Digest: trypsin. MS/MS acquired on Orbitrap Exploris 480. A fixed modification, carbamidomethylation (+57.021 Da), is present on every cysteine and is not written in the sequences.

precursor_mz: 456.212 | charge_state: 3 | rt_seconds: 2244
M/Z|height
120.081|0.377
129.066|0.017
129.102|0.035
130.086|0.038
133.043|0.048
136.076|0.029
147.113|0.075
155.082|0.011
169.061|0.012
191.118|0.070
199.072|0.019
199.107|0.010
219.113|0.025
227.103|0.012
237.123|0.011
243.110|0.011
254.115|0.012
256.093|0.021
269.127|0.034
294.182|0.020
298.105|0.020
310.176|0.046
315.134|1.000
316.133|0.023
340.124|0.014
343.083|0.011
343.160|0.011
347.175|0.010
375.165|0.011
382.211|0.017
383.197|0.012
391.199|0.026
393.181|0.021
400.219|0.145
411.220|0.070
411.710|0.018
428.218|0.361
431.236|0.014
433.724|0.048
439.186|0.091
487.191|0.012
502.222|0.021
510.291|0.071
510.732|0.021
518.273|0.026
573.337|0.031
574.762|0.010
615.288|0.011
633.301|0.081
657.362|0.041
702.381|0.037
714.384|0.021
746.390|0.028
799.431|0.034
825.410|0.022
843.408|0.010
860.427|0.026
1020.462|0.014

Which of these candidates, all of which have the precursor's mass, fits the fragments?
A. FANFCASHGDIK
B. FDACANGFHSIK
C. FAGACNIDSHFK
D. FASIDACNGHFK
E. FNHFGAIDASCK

Candidate C: FAGACNIDSHFK. b and y ions that find a matching peak: 3 for A, 1 for B, 11 for C, 5 for D and 1 for E.

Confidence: 99%
Labelled peaks: 120.081: immonium F, 129.102: y1-H2O, 130.086: y1-NH3, 133.043: immonium C(cam), 147.113: y1, 191.118: a2, 219.113: b2, 294.182: y2, 340.124: int DSH, 343.160: int NID, 347.175: b4, 502.222: y8-NH3^2, 510.732: y8^2, 518.273: y4, 574.762: y10^2, 615.288: y5-H2O, 633.301: y5, 746.390: y6, 843.408: y7-NH3, 860.427: y7, 1020.462: y8